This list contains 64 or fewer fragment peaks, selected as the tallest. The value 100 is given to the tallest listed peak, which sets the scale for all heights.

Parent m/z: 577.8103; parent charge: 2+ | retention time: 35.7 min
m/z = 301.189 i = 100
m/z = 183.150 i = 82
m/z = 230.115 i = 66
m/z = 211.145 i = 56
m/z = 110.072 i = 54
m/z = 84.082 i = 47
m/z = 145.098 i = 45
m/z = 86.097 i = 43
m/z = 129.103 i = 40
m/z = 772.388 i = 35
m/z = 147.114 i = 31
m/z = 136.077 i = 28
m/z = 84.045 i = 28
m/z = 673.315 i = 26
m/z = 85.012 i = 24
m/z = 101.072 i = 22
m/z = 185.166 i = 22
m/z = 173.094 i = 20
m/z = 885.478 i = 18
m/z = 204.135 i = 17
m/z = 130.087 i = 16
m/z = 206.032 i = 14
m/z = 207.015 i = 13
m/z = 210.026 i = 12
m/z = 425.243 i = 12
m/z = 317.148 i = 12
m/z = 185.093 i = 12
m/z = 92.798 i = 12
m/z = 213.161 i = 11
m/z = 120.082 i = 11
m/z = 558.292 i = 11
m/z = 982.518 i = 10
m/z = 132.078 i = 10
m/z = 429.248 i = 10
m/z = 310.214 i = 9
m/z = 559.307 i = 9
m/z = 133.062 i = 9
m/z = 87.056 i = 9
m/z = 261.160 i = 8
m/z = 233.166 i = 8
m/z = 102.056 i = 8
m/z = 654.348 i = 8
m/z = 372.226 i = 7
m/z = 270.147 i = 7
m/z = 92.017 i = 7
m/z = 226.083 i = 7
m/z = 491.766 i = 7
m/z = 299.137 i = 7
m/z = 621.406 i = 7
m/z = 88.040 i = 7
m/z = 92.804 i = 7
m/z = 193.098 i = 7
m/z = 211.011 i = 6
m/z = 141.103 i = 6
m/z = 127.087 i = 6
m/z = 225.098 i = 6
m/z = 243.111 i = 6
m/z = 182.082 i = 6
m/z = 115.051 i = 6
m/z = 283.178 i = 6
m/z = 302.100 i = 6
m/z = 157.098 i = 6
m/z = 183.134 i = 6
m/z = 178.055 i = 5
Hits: {"TAPLVDEGAPGK": "99%"}
PTMs: none
Monoisotopic mass: 1153.5979 Da
Share of listed intensity explained: 48%
Specificity: one end was not made by the enzyme
Residues the ladder does not order: T1-A2
Identified fragments:
301.189 y3
84.082 K-17 immonium
145.098 a2
86.097 L/I immonium
129.103 y1-18
772.388 y8
147.114 y1
84.045 E-18 immonium
673.315 y7
173.094 b2
885.478 y9
204.135 y2
130.087 y1-17
425.243 internal PLVD
558.292 y6
982.518 y10
429.248 y5
310.214 internal PLV
102.056 E immonium
372.226 y4
270.147 b3
491.766 y10^2
88.040 D immonium
283.178 y3-18
302.100 internal DEG

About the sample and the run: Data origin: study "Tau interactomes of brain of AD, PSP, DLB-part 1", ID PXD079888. The sample material stems from Homo sapiens. Recorded for this sample: material: postmortem brain; clinical group: progressive supranuclear palsy; treatment: pull-down with T18 anti-misfolded tau antibody. The protease used was trypsin. Measured on Q Exactive (HCD).